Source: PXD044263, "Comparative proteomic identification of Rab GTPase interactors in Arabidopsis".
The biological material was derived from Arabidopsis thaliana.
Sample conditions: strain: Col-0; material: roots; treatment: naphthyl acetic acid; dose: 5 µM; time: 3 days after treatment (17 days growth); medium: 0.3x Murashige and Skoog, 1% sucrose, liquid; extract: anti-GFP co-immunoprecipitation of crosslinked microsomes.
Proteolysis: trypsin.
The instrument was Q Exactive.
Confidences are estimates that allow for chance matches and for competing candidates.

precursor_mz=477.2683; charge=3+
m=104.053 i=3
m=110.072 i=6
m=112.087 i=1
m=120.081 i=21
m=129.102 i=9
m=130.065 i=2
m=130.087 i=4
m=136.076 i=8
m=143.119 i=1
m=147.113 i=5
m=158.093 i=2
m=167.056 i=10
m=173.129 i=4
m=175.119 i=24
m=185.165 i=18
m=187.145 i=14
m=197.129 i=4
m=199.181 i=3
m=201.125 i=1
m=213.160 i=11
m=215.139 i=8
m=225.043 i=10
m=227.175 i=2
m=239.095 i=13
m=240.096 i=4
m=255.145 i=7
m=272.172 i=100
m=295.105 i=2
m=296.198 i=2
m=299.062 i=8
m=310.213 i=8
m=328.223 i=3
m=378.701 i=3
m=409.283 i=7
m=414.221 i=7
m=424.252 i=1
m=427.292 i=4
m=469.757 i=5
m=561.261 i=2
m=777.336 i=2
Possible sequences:
#1 VLLTILDTSSDPR | confident
Theoretical neutral mass: 1428.7824 Da | Matched intensity: 63% | Backbone bonds with an ion: 6 of 12 | Measured neutral mass: 1428.783 Da
Fragment ions: 272.172: y2, 175.119: y1, 185.165: a2, 187.145: int LT-CO, 213.160: b2, 310.213: int LLT-H2O, 215.139: int LT, 409.283: b4-H2O, 255.145: y2-NH3, 197.129: int LT-H2O, 427.292: b4, 328.223: int LLT, 199.181: int LL-CO, 227.175: int LL, 561.261: y5, 777.336: y7, 158.093: y1-NH3, 112.087: R-NH3 immonium